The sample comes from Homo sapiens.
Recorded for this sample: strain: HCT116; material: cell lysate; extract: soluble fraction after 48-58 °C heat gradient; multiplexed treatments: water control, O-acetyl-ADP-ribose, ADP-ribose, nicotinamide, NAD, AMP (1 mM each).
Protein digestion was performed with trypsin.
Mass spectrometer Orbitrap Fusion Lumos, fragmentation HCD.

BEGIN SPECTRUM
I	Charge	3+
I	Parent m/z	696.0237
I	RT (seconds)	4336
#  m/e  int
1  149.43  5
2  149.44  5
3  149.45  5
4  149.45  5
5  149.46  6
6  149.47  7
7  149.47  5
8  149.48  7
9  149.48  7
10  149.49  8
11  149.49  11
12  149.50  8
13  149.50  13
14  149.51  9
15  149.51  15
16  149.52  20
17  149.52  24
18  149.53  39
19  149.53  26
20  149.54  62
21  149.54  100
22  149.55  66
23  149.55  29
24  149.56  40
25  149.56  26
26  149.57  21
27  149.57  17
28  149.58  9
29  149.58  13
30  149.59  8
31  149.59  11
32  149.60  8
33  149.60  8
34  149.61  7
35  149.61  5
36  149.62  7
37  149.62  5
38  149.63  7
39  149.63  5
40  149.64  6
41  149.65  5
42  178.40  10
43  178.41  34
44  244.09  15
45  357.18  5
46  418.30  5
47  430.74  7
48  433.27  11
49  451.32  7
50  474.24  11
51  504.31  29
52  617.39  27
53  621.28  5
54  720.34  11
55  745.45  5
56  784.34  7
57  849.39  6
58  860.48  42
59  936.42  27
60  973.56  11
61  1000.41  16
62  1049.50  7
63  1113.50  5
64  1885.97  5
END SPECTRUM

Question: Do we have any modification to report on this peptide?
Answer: Yes. To report: a TMTpro tag on the N-terminus and oxidation on M11.

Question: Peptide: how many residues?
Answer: It has 16 residues.

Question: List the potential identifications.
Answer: (+304.21)-QALQDLLSEYM(+15.99)GNAGR - 99%

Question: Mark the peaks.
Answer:
433.27  b1+
474.24  y5+
504.31  b2+
617.39  b3+
621.28  y6+
720.34  y7-CH4SO+
745.45  b4+
784.34  y7+
849.39  y8-CH4SO+
860.48  b5+
936.42  y9-CH4SO+
973.56  b6+
1000.41  y9+
1049.50  y10-CH4SO+
1113.50  y10+

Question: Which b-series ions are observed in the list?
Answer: b1, b2, b3, b4, b5 and b6.

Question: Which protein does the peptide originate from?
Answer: Catenin alpha-1 (CTNNA1, P35221), residues 342 to 357.